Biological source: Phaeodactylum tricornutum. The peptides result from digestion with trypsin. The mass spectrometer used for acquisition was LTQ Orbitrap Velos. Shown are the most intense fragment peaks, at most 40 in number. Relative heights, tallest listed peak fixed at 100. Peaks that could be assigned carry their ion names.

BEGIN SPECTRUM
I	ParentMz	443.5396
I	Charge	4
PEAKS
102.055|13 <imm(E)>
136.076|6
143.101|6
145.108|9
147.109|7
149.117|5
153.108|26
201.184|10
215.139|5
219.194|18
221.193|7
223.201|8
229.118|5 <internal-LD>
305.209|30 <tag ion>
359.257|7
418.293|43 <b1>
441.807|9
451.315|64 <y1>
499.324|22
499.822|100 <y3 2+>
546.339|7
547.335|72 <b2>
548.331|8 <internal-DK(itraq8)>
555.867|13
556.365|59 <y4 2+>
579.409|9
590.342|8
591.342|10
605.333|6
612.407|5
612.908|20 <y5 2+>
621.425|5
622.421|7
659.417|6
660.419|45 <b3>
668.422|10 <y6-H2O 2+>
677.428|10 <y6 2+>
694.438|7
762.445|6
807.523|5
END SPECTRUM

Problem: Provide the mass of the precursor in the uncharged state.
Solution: The value is 1770.129 Da, the product of (m/z − 1.00728) and 4.

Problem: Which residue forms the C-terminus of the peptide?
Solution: That is lysine (K).

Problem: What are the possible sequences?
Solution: (itraq8)-IELLDK(itraq8)K(itraq8)
How sure: near certain, 99%
Could also be: nothing close